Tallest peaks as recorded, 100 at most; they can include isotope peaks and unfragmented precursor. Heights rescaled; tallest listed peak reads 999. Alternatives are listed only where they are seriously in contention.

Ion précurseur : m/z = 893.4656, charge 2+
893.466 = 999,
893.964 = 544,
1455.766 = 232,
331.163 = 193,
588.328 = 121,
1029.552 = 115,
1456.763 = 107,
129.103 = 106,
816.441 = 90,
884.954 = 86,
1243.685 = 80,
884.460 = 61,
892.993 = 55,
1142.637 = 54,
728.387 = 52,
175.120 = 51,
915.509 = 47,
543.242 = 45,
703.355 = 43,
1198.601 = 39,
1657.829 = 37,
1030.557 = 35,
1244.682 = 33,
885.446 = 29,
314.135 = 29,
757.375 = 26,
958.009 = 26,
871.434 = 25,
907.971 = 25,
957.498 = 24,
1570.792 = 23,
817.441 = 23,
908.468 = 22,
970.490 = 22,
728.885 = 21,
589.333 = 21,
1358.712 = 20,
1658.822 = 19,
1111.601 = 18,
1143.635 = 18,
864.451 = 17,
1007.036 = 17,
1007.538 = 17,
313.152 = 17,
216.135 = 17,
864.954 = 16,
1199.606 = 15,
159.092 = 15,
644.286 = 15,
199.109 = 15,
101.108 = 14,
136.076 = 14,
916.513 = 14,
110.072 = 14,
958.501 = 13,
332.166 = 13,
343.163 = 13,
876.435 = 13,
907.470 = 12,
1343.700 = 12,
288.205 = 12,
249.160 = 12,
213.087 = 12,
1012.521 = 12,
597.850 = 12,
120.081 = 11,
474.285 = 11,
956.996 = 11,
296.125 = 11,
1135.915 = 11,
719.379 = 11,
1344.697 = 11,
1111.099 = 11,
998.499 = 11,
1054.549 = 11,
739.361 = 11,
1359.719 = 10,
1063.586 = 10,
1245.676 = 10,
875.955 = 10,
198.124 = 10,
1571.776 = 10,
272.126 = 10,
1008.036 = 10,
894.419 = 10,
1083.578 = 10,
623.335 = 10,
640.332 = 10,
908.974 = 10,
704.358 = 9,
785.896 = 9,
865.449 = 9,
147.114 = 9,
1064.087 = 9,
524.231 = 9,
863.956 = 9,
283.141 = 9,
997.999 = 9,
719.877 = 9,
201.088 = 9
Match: KSDPDTLNVLDNWIR (0.99)
Modified residues: none
Theoretical neutral mass: 1784.9057 Da
Error: +6.1 ppm
Bonds covered: 14 of 14
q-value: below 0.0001
Observed mass: 1784.917 Da
Annotated peaks: 175.120 is y1; 288.205 is y2; 474.285 is y3; 588.328 is y4; 703.355 is y5; 816.441 is y6; 915.509 is y7; 1029.552 is y8; 1142.637 is y9; 1243.685 is y10; 1358.712 is y11; 1455.766 is y12; 728.387 is y12++; 1570.792 is y13; 785.896 is y13++; 1657.829 is y14; 216.135 is b2; 331.163 is b3; 543.242 is b5; 644.286 is b6; 757.375 is b7; 970.490 is b9; 1083.578 is b10; 1198.601 is b11; 1012.521 is y8-NH3; 719.379 is y12-H2O++; 198.124 is b2-H2O; 199.109 is b2-NH3; 313.152 is b3-H2O; 314.135 is b3-NH3; 739.361 is b7-H2O; 101.108 is a1; 884.460 is prec-H2O++; 884.954 is prec-NH3++; 893.466 is prec++; 213.087 is internal DP; 343.163 is internal LDN; 640.332 is internal PDTLNV; 159.092 is immonium W; 332.166 is b3 isotope; 589.333 is y4 isotope; 704.358 is y5 isotope; 719.877 is y12-H2O++ isotope; 728.885 is y12++ isotope; 817.441 is y6 isotope; 893.964 is prec++ isotope; 916.513 is y7 isotope; 1030.557 is y8 isotope; 1143.635 is y9 isotope; 1199.606 is b11 isotope; 1244.682 is y10 isotope; 1245.676 is y10 2nd isotope; 1359.719 is y11 isotope; 1456.763 is y12 isotope; 1658.822 is y14 isotope

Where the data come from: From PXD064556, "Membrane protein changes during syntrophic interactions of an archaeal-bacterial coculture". Organisms in this study: Nitratidesulfovibrio vulgaris str. Hildenborough and Methanococcus maripaludis S2. Sample conditions: material: whole cells; medium: CCMA medium, anaerobic, 37 °C; time: stationary phase. Protease: trypsin. Note that the data were acquired on Orbitrap Exploris 480 with HCD fragmentation.